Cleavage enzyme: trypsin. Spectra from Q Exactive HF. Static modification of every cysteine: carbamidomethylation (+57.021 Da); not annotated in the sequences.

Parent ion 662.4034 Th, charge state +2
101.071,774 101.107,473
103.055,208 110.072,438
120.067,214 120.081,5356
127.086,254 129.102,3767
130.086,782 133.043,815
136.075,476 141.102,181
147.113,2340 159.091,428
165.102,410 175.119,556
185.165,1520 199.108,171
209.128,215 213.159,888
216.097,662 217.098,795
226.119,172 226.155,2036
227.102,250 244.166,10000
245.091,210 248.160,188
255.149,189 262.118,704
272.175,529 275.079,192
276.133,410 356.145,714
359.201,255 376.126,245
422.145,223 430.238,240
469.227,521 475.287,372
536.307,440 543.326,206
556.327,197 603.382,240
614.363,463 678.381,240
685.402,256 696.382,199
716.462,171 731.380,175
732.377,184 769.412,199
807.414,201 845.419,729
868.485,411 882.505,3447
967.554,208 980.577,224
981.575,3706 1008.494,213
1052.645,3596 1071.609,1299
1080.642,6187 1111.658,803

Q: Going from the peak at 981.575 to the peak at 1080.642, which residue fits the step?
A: Spacing 99.067 -> valine (V), residue mass 99.068.

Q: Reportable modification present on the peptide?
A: No, there is none to report.

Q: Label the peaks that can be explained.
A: 147.113 [y1] | 244.166 [y2] | 556.327 [y10^2] | 213.159 [b2] | 882.505 [b8] | 981.575 [b9] | 1080.642 [b10] | 129.102 [y1-18] | 130.086 [y1-17] | 226.155 [y2-18] | 185.165 [a2] | 1052.645 [a10] | 101.107 [immonium K]

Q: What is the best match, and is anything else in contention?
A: IVVELRGDVVPK
Certainty: 0.95
Lower-ranked matches: -

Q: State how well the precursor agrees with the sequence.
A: Compared with the calculated m/z (662.4034), the error amounts to 0.0 ppm.